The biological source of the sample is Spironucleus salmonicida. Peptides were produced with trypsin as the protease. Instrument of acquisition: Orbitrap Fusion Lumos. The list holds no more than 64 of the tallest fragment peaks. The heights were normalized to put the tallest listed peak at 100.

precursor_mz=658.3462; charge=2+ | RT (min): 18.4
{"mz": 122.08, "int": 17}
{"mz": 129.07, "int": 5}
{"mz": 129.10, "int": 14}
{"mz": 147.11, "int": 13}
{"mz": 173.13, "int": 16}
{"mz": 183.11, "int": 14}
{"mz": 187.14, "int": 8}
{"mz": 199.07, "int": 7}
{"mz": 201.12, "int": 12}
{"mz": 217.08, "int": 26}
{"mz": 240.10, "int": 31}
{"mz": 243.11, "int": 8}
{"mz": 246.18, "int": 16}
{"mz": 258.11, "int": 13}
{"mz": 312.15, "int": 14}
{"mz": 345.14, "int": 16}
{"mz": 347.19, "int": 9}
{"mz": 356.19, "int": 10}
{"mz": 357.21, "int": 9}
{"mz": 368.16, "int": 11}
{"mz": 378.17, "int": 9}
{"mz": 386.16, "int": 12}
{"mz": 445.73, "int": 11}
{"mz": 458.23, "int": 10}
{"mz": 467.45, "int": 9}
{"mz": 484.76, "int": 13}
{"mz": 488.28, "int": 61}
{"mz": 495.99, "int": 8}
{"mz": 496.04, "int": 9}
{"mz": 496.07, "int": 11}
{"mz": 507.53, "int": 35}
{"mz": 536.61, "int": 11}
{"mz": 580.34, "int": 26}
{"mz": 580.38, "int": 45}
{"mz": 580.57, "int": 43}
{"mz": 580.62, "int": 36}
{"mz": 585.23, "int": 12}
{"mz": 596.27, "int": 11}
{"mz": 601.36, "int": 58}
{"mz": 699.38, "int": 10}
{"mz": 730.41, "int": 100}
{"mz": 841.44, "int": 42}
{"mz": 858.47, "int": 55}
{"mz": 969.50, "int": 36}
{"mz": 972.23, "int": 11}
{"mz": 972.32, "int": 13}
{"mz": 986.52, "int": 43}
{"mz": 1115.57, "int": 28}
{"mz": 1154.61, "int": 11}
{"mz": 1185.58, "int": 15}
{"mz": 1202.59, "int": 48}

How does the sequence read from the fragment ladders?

Precursor at m/z 658.3462 and 2+, hence neutral mass 1314.678 Da.

Starting from water plus a proton (19.018), the y series reads from the C-terminus:
y1 147.11: +128.09 = K
y2 246.18: +99.07 = V
y4 488.28: +242.10 = possibly N + Q (order not shown)
y5 601.36: +113.08 = L/I
y6 730.41: +129.05 = E
y7 858.47: +128.06 = Q
y8 986.52: +128.05 = Q
y9 1115.57: +129.05 = E
y10 1202.59: +87.02 = S
Whole peptide (MH+) minus the last y ion: 113.10 = L/I

Starting from a proton (1.007), the b series reads from the N-terminus:
b2 201.12: +200.11 = possibly L/I + S, or T + V (order not shown)
b4 458.23: +257.11 = possibly A + W, or E + Q (order not shown)

So far the sequence reads LSEQQEL<gap 242.10>VK, with masses in place of the unread parts. Mass does not tell L from I, so L stands for either.

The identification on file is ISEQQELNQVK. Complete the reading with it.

- NQ: calculated 242.102, observed 242.10
Calculated mass 1314.678 Da; observed 1314.678 Da.

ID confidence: very strong
Interpreted peaks: 129.10 y1-H2O+, 147.11 y1+, 173.13 a2+, 183.11 b2-H2O+, 199.07 SE-H2O internal, 201.12 b2+, 217.08 SE internal, 240.10 EQ-H2O internal, 243.11 NQ internal, 246.18 y2+, 258.11 EQ internal, 312.15 b3-H2O+, 345.14 SEQ internal, 356.19 LNQ internal, 357.21 y3-NH3+, 368.16 EQQ-H2O internal, 386.16 EQQ internal, 458.23 b4+, 484.76 y8-H2O++, 488.28 y4+, 601.36 y5+, 730.41 y6+, 841.44 y7-NH3+, 858.47 y7+, 969.50 y8-NH3+, 986.52 y8+, 1115.57 y9+, 1185.58 y10-NH3+, 1202.59 y10+